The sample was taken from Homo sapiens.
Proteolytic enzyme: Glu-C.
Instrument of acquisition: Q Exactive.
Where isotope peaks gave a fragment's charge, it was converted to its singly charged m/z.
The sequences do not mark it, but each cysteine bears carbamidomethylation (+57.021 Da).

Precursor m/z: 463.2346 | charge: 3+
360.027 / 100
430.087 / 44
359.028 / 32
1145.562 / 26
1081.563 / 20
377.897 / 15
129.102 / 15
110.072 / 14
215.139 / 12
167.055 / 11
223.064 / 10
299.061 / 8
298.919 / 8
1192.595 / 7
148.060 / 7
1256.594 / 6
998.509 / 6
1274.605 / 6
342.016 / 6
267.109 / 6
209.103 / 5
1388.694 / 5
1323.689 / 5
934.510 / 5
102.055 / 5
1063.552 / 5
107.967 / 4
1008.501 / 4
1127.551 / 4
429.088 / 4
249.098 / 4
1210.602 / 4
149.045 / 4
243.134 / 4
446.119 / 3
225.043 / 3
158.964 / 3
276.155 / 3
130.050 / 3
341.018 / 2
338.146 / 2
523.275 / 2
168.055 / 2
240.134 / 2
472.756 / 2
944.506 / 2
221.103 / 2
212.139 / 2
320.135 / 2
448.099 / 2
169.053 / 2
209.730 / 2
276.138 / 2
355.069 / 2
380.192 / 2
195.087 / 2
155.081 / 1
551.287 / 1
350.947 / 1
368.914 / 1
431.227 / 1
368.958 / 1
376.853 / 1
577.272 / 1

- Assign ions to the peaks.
  148.060 = y1; 276.155 = y2; 551.287 = y4; 1008.501 = y8; 1145.562 = y9; 1274.605 = y10; 243.134 = b2; 380.192 = b3; 130.050 = y1-H2O; 944.506 = y8-CH4SO; 1081.563 = y9-CH4SO; 1127.551 = y9-H2O; 1210.602 = y10-CH4SO; 1256.594 = y10-H2O; 215.139 = a2; 102.055 = E immonium; 110.072 = H immonium

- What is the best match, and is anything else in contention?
  #1 IEHAEKEKM[Oxidation]KE, 0.99

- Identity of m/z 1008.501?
  The ion y8 accounts for m/z 1008.501: the last 8 residues (AEKEKMKE), charge 1+.

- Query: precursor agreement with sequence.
  We calculate m/z 463.2344, so the error is +0.5 ppm.